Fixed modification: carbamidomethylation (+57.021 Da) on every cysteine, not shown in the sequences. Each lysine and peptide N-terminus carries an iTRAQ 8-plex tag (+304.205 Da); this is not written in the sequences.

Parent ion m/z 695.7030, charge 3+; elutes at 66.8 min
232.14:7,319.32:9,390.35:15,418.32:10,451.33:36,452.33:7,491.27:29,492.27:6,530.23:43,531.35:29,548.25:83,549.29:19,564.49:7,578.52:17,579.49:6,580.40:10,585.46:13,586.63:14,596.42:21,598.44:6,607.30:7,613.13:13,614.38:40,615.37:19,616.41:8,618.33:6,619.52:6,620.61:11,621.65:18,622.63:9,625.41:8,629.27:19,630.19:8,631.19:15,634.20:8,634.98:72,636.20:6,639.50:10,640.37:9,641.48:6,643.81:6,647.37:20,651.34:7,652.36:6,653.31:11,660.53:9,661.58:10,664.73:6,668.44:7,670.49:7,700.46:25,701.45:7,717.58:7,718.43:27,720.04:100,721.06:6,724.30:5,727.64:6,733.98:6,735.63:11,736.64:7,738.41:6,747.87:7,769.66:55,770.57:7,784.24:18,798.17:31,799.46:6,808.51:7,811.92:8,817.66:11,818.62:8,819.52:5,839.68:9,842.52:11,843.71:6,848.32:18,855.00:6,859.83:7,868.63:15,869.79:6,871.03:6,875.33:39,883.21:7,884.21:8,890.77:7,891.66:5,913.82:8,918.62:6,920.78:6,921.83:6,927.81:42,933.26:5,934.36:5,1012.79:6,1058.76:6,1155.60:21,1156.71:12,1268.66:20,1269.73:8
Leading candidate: LLSCFDDLVAVGTASGR
Probability correct: 99%
Other contenders: none found
Elemental formula: C83[13C]7H149N24[15N]O29S
Share of listed intensity explained: 48%
Backbone bonds with an ion: 11 of 16
From protein: Tectonin beta-propeller repeat containing 2 (Tecpr2, A0ABK0LI88)
Precursor neutral mass: 2084.087 Da
Stretches of unproven order: L2-S3, C4-D7, G16-R17
Matched peaks:
y2: 232.14
y3: 319.32
y5: 491.27
y6: 548.25
y7: 647.37
y8: 718.43
b1: 418.32
b3: 618.33
b7: 1155.60
b8: 1268.66
b8²⁺: 634.98
b10²⁺: 720.04
b11²⁺: 769.66
b12²⁺: 798.17
b13²⁺: 848.32
b14²⁺: 884.21
b15²⁺: 927.81
y6-H2O: 530.23
y7-H2O: 629.27
y9-H2O: 799.46
b13-H2O²⁺: 839.68
a1 or y4: 390.35
y5 13C: 492.27
y6 13C: 549.29
y7-H2O 13C: 630.19
b7 13C: 1156.71
b8 13C: 1269.73

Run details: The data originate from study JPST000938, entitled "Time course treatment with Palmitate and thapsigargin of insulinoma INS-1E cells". Species sampled: Rattus rattus. Sample conditions: material: INS-1E insulinoma cells; strain: INS-1E. Proteins were digested with trypsin. The spectra come from LTQ Orbitrap Velos, and fragmentation was by CID. Fragment m/z values are accurate only to about 0.5.